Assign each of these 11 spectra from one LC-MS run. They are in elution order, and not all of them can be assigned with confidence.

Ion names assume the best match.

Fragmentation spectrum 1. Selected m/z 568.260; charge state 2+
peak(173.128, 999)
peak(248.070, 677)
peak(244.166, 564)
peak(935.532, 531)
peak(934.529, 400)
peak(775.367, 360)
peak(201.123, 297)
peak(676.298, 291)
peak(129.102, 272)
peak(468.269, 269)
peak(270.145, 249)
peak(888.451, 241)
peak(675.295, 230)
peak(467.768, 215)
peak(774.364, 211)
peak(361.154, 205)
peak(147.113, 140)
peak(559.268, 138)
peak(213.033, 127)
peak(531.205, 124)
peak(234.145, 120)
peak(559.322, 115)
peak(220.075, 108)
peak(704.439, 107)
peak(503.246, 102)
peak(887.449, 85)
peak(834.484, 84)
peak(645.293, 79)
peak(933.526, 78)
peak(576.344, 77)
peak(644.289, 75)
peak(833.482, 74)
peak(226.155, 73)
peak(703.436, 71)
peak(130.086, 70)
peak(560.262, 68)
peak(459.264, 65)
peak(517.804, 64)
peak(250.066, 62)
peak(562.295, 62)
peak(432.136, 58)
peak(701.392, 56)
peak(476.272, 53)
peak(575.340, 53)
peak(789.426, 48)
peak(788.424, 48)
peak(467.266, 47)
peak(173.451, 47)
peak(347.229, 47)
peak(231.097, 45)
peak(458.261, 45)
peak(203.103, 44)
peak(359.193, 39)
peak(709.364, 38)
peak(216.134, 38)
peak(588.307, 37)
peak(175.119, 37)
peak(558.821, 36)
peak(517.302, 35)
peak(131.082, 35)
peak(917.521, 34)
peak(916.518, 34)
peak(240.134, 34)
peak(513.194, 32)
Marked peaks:
147.113 y1
244.166 y2
359.193 y3
503.246 y5
675.295 y7
774.364 y8
887.449 y9
248.070 b2
361.154 b3
129.102 y1-H2O
130.086 y1-NH3
226.155 y2-H2O
220.075 a2
676.298 y7 13C
775.367 y8 13C
888.451 y9 13C
Likeliest peptide: SC(cam)IVGDGSDPK selected as M+1
Posterior probability: 99%

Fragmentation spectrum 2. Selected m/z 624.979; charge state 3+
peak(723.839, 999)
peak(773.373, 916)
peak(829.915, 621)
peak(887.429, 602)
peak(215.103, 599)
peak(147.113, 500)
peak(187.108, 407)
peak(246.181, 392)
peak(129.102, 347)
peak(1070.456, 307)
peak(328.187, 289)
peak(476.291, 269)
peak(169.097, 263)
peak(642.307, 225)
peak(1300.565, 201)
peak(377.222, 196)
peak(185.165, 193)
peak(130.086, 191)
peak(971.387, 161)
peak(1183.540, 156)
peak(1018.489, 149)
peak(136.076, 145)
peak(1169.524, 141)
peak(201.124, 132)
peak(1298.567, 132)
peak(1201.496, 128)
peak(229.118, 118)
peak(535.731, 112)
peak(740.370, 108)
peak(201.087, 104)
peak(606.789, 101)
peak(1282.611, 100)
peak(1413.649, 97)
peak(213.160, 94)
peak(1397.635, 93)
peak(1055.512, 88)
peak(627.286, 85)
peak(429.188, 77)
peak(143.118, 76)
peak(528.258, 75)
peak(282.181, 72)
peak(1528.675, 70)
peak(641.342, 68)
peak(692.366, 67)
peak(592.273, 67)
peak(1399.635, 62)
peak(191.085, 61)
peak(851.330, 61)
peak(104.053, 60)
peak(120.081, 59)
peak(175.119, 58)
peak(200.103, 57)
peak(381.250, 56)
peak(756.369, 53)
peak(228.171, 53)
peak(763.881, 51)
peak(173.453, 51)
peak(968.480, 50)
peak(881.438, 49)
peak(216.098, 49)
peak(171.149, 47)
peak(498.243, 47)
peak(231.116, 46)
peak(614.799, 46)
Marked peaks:
147.113 y1
246.181 y2
377.222 y3
476.291 y4
692.366 y6
1018.489 y9
606.789 y10^2+
642.307 y11^2+
723.839 y12^2+
773.373 y13^2+
829.915 y14^2+
887.429 y15^2+
215.103 b2
328.187 b3
1282.611 b11
1397.635 b12
129.102 y1-H2O
130.086 y1-NH3
228.171 y2-H2O
187.108 a2
185.165 int(IV-CO)
201.124 int(DI-CO)
213.160 int(IV)
229.118 int(DI)
231.116 int(VM)
429.188 int(YAH(cam))
528.258 int(VYAH(cam))
104.053 imm. M
136.076 imm. Y
Likeliest peptide: VDIVYAH(cam)PNDTDVMVK
Posterior probability: 90%

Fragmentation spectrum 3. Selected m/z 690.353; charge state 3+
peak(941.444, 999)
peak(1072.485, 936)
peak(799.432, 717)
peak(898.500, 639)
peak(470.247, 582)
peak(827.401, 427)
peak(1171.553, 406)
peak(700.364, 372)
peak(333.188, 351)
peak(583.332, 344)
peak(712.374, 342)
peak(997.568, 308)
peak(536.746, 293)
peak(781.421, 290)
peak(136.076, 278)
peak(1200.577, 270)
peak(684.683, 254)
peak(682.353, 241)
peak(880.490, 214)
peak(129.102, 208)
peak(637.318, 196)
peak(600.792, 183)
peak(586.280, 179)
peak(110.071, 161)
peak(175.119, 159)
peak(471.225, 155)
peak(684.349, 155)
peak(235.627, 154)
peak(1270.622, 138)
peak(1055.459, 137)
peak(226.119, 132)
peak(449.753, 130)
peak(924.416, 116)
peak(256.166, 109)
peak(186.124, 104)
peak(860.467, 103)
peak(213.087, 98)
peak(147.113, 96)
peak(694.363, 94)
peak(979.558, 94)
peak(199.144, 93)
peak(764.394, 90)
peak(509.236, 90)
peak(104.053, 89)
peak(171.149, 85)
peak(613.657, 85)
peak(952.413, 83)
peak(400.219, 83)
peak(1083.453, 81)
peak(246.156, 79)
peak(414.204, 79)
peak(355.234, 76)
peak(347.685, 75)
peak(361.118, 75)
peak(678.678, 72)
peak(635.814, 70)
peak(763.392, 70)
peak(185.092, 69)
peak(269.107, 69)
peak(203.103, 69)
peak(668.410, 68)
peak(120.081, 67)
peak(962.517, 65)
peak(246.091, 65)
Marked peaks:
175.119 y1
246.156 y2
333.188 y3
470.247 y4
235.627 y4^2+
583.332 y5
712.374 y6
827.401 y7
414.204 y7^2+
941.444 y8
471.225 y8^2+
1072.485 y9
536.746 y9^2+
1171.553 y10
586.280 y10^2+
1270.622 y11
635.814 y11^2+
763.392 y14^2+
613.657 y17^3+
700.364 b7
799.432 b8
400.219 b8^2+
898.500 b9
449.753 b9^2+
997.568 b10
694.363 y6-H2O
347.685 y6-H2O^2+
924.416 y8-NH3
1055.459 y9-NH3
213.087 b2-H2O
682.353 b7-H2O
781.421 b8-H2O
880.490 b9-H2O
979.558 b10-H2O
203.103 a2
684.349 parent-H2O^3+
684.683 parent-NH3^3+
171.149 int(VV-CO)
199.144 int(VV)
246.091 int(MN)
256.166 int(GVV)
355.234 int(GVVV)
361.118 int(MND)
104.053 imm. M
110.071 imm. H
Likeliest peptide: ETAGK(cam)GVVVVMNDEIHSAR
Posterior probability: 70%

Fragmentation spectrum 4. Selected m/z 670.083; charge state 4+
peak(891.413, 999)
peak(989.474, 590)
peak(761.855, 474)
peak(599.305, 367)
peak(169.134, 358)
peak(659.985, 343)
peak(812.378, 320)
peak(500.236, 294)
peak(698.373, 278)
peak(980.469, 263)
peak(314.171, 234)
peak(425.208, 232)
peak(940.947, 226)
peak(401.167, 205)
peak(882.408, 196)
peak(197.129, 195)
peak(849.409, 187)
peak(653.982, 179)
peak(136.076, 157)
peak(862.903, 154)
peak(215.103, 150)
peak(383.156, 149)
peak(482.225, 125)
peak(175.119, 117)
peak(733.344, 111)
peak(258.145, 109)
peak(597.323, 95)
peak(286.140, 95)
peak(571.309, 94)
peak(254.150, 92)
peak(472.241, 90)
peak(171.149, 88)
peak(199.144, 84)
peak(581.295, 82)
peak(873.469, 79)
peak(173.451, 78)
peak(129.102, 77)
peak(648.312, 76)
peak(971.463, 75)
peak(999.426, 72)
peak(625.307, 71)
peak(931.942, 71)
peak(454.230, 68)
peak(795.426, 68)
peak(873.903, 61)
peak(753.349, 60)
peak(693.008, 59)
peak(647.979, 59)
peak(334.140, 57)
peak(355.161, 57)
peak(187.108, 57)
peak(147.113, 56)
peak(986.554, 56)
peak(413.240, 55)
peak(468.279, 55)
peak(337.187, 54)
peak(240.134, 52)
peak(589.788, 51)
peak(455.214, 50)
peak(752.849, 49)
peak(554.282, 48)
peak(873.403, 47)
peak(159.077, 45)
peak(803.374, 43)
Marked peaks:
175.119 y1
468.279 y3
597.323 y4
849.409 y6
425.208 y6^2+
589.788 y9^2+
625.307 y10^2+
733.344 y12^2+
761.855 y13^2+
812.378 y14^2+
862.903 y15^2+
891.413 y16^2+
940.947 y17^2+
989.474 y18^2+
659.985 y18^3+
693.008 y19^3+
286.140 b3
401.167 b4
500.236 b5
599.305 b6
698.373 b7
795.426 b8
752.849 y13-H2O^2+
753.349 y13-NH3^2+
803.374 y14-H2O^2+
882.408 y16-H2O^2+
931.942 y17-H2O^2+
980.469 y18-H2O^2+
383.156 b4-H2O
482.225 b5-H2O
581.295 b6-H2O
258.145 a3
472.241 a5
571.309 a6
159.077 int(GT)
169.134 int(VP-CO)
171.149 int(VV-CO)
187.108 int(DV-CO)
197.129 int(VP)
199.144 int(VV)
215.103 int(DV)
254.150 int(PVG)
314.171 int(DVV)
413.240 int(DVVV)
Likeliest peptide: N(deam)GIDVVVPVGTTGESATLDHDEHRR selected as M+2
Posterior probability: 90%

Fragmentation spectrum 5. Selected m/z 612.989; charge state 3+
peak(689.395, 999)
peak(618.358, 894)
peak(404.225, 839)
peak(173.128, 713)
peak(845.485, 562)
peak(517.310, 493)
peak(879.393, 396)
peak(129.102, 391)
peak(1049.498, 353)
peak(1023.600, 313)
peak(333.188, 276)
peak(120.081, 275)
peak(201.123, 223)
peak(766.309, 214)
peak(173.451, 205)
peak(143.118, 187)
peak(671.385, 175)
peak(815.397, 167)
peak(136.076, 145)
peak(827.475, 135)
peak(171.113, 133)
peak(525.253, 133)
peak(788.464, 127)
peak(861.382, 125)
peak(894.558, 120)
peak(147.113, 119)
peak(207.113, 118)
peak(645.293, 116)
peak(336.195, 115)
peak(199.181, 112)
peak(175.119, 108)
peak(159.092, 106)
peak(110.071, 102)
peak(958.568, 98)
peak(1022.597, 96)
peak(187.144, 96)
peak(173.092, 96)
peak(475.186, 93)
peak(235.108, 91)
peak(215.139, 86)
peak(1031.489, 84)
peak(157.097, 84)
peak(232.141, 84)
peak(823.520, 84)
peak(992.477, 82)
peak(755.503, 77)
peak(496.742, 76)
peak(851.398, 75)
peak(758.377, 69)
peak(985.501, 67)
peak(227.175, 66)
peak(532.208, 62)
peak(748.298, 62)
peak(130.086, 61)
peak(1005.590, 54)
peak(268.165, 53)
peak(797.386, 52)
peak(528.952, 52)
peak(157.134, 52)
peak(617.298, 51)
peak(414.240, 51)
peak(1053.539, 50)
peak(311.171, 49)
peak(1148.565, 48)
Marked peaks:
175.119 y1
232.141 y2
333.188 y3
404.225 y4
517.310 y5
618.358 y6
689.395 y7
788.464 y8
845.485 y9
958.568 y10
235.108 b2
766.309 b7
879.393 b8
992.477 b9
1049.498 b10
1148.565 b11
671.385 y7-H2O
336.195 y7-H2O^2+
827.475 y9-H2O
414.240 y9-H2O^2+
645.293 b6-CH4SO
748.298 b7-H2O
815.397 b8-CH4SO
861.382 b8-H2O
985.501 b10-CH4SO
1031.489 b10-H2O
207.113 a2
851.398 a8
129.102 int(GV-CO)
143.118 int(GL-CO)
157.097 int(GV)
171.113 int(GL)
173.092 int(AT)
187.144 int(TL-CO)
199.181 int(LL-CO)
215.139 int(TL)
227.175 int(LL)
475.186 int(PTM(ox)E)
532.208 int(PTM(ox)EG)
120.081 imm. F
Likeliest peptide: FSPTM(ox)EGLLGVATLATGR
Posterior probability: 95%

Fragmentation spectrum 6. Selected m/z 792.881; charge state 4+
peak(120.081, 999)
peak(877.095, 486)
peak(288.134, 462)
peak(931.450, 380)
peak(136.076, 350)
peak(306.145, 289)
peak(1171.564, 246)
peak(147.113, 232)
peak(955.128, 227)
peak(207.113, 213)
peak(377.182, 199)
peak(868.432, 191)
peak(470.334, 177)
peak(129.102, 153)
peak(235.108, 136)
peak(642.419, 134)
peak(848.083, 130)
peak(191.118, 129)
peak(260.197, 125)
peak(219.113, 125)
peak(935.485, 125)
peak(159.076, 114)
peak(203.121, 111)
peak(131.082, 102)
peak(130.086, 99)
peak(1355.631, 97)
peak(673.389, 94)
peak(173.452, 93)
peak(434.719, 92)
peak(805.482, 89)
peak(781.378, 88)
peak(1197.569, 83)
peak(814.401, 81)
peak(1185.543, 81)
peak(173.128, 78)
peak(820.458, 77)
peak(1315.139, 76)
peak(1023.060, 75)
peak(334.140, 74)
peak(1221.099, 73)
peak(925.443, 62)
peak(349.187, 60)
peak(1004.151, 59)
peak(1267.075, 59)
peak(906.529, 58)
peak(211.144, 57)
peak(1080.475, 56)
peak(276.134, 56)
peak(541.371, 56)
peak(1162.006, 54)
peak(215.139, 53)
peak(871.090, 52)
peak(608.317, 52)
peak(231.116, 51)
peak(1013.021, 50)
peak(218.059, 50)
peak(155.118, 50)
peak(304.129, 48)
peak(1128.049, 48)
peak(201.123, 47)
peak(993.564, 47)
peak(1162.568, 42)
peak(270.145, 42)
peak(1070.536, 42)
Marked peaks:
147.113 y1
260.197 y2
470.334 y4
541.371 y5
642.419 y6
805.482 y7
906.529 y8
993.564 y9
1070.536 y21^2+
1128.049 y22^2+
1171.564 y23^2+
1221.099 y24^2+
1315.139 y26^2+
159.076 b2
306.145 b3
377.182 b4
129.102 y1-H2O
130.086 y1-NH3
1162.568 y23-H2O^2+
288.134 b3-H2O
131.082 a2
349.187 a4
173.128 int(TV-CO)
191.118 int(FA-CO)
201.123 int(TV)
207.113 int(SF-CO)
211.144 int(PL)
219.113 int(FA)
235.108 int(SF)
270.145 int(TAP)
120.081 imm. F
136.076 imm. Y
Likeliest peptide: ASFAYSTVSDDQSVLLGAGNGPSTYTAPLIK + a calcium ion in place of two protons (+37.947 Da) (site open)
Posterior probability: 90%

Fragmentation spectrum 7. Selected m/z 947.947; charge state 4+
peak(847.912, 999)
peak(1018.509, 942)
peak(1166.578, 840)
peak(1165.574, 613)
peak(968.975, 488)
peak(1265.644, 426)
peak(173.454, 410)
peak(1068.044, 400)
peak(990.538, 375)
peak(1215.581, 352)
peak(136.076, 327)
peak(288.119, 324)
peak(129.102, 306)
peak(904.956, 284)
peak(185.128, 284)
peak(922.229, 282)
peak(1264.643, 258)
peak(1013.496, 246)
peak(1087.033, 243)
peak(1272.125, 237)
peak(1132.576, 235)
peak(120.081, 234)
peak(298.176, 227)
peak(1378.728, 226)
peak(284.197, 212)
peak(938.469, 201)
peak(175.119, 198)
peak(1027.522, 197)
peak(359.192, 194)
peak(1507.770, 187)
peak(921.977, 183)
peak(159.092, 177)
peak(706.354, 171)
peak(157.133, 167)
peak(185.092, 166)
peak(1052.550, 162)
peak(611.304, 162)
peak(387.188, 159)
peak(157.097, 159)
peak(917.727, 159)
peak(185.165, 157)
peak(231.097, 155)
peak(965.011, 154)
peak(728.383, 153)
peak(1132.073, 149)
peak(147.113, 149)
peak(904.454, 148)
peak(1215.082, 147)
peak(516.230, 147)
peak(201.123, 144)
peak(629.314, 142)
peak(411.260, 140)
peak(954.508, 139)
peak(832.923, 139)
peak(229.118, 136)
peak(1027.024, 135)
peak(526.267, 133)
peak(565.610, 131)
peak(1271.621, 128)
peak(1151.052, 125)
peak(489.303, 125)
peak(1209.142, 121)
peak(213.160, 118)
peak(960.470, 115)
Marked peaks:
175.119 y1
1052.550 y8
706.354 y11^2+
847.912 y14^2+
565.610 y14^3+
904.454 y15^2+
968.975 y16^2+
1018.509 y17^2+
1068.044 y18^2+
1132.073 y19^2+
185.128 b2
284.197 b3
960.470 y16-NH3^2+
157.133 a2
136.076 imm. Y
159.092 imm. W
904.956 y15^2+ 13C
1132.576 y19^2+ 13C
Likeliest peptide: ALVWDDDAAM(ox)GSNYQVVEIPADLMDKATEYRER selected as M+1
Posterior probability: 60%
Also possible: ALVW(ox)DDDAAMGSNYQVVEIPADLMDKATEYRER selected as M+1 25%
Too few site-determining ions to place the modification firmly.

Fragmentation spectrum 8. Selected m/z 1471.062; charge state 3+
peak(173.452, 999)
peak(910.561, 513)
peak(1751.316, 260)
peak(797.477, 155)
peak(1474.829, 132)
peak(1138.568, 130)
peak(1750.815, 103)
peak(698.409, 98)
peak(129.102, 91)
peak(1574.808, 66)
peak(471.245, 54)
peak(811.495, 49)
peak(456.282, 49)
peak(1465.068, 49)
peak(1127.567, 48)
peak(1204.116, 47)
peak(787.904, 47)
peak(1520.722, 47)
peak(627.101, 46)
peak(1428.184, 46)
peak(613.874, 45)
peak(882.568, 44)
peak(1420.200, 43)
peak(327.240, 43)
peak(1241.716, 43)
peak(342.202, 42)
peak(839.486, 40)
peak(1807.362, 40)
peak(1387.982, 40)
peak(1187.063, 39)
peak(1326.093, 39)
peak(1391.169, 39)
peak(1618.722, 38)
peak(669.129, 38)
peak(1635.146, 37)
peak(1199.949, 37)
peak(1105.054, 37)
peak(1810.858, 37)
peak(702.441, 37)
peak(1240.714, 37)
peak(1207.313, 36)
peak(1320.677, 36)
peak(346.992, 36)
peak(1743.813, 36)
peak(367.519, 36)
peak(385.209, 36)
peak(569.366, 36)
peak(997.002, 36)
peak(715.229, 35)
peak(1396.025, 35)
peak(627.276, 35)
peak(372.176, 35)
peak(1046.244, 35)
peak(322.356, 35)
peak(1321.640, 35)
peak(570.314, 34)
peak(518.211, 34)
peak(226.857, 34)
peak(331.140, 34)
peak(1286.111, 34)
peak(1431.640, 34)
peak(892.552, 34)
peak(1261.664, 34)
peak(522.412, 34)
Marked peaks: no ion series assigned
Likeliest peptide: unassigned

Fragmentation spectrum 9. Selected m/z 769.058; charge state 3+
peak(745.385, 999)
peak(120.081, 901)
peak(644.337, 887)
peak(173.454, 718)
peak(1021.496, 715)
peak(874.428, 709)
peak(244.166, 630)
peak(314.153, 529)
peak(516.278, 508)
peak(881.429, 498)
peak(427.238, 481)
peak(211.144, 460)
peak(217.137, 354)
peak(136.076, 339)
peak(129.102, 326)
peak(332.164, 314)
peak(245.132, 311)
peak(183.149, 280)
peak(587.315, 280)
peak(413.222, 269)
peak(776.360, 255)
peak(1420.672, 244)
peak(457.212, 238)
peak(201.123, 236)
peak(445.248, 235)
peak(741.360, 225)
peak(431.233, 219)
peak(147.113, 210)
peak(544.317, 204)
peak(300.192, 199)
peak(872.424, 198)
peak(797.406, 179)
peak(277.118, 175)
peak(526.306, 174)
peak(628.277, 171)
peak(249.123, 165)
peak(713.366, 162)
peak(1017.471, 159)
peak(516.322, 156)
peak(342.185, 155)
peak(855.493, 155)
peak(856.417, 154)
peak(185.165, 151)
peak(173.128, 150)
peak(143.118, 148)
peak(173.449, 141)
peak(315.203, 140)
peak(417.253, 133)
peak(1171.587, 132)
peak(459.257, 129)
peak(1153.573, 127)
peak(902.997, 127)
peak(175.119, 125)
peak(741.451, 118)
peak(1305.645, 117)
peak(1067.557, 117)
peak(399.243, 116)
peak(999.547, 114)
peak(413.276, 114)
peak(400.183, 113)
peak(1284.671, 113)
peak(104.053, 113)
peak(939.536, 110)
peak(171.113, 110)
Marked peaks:
147.113 y1
244.166 y2
315.203 y3
459.257 y5
516.278 y6
587.315 y7
644.337 y8
745.385 y9
874.428 y10
1021.496 y11
1305.645 y15
1420.672 y16
776.360 y17^2+
881.429 y19^2+
245.132 b2
332.164 b3
445.248 b4
544.317 b5
1171.587 b12
1284.671 b13
129.102 y1-H2O
856.417 y10-H2O
872.424 y19-H2O^2+
314.153 b3-H2O
427.238 b4-H2O
526.306 b5-H2O
1153.573 b12-H2O
217.137 a2
417.253 a4
516.322 a5
143.118 int(GL-CO)
171.113 int(GL)
173.128 int(LS-CO)
183.149 int(PL-CO)
201.123 int(LS)
211.144 int(PL)
249.123 int(FE-CO)
277.118 int(FE)
300.192 int(SIV)
342.185 int(PLM)
413.276 int(LSIV)
457.212 int(PLMN(deam))
104.053 imm. M
120.081 imm. F
Likeliest peptide: MLSIVPLMN(deam)GGGLFETGAGGSAPK
Posterior probability: 95%

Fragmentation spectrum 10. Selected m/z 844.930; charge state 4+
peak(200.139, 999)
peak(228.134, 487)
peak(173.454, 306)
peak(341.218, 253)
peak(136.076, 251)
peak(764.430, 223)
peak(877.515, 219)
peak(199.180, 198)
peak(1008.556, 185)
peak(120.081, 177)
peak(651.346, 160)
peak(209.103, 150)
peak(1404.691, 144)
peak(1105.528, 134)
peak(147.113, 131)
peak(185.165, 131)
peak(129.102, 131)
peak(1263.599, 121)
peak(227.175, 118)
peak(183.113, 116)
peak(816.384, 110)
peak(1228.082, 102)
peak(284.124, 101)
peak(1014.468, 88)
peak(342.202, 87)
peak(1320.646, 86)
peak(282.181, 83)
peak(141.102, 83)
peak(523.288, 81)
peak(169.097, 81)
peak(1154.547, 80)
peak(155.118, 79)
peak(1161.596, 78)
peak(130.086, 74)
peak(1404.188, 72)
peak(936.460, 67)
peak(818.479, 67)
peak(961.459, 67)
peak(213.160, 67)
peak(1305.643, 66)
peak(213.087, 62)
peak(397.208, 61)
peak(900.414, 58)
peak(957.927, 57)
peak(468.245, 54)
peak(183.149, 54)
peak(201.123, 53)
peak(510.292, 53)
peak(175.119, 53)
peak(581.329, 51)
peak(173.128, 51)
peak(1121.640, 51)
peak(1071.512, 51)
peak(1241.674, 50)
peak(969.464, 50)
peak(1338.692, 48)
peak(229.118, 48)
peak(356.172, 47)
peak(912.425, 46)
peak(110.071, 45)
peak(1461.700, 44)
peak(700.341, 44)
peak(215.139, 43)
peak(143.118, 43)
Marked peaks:
147.113 y1
523.288 y4
651.346 y5
764.430 y6
877.515 y7
1008.556 y8
1121.640 y9
1338.692 y11
1154.547 y20^2+
1228.082 y21^2+
1263.599 y22^2+
1404.188 y25^2+
936.460 y25^3+
1461.700 y26^2+
228.134 b2
341.218 b3
129.102 y1-H2O
130.086 y1-NH3
200.139 a2
141.102 int(PA-CO)
169.097 int(PA)
199.180 int(II-CO)
201.123 int(ID-CO)
213.087 int(DP)
227.175 int(II)
229.118 int(ID)
282.181 int(PAL)
284.124 int(DPA)
342.202 int(IID)
397.208 int(IDPA)
110.071 imm. H
120.081 imm. F
136.076 imm. Y
1404.691 y25^2+ 13C
Likeliest peptide: NIIIDPALAFGSGHHETTYGC(cam)LMLLQNYVK selected as M+1
Posterior probability: 99%

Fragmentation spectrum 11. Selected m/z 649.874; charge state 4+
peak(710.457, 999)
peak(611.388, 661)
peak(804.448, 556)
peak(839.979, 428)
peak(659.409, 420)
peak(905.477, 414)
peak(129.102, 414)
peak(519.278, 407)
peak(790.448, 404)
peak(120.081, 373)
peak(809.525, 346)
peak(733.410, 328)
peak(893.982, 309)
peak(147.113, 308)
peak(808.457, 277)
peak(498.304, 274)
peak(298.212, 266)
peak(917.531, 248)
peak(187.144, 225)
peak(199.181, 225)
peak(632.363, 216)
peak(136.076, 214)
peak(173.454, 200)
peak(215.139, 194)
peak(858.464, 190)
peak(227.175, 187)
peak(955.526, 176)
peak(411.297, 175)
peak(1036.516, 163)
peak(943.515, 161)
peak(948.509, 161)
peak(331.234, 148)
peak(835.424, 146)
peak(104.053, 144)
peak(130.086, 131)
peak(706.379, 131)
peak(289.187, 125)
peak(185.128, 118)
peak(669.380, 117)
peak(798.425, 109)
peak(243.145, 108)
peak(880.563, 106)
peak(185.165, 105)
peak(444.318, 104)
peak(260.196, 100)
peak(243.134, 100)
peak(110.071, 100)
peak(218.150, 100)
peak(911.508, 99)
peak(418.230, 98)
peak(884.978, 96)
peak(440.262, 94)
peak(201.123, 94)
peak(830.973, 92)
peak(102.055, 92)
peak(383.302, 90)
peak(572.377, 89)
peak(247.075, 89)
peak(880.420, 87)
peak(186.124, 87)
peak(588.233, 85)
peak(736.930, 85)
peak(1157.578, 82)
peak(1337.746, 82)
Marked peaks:
147.113 y1
218.150 y2
289.187 y3
418.230 y4
519.278 y5
632.363 y6
733.410 y7
804.448 y8
917.531 y9
858.464 y16^2+
893.982 y17^2+
943.515 y18^2+
498.304 b4
611.388 b5
710.457 b6
809.525 b7
880.563 b8
1337.746 b12
669.380 b12^2+
790.448 b14^2+
839.979 b15^2+
129.102 y1-H2O
130.086 y1-NH3
201.123 y2-NH3
884.978 y17-H2O^2+
830.973 b15-H2O^2+
185.128 int(IA)
187.144 int(TI-CO)
215.139 int(TI)
243.145 int(NK)
102.055 imm. E
Likeliest peptide: IRLDIVVADENVNKVIATITEAAK selected as M+1
Posterior probability: 99%

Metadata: The study's record names Sulfurospirillum multivorans and Sulfurospirillum cavolei NBRC 109482. Proteomics of Sulfurospirillum multivorans and Sulfurospirillum cavolei to study fermentative hydrogen production. Cells were grown on pyruvate alone (fermentation) or pyruvate with fumarate as electron acceptor (respiration), and their proteomes were compared to identify the hydrogenase and enzymes involved in fermentation. Sample details: material: cells; extract: crude extract, short SDS gel cleanup. For digestion, trypsin was used. Acquisition details: instrument Orbitrap Fusion, fragmentation HCD.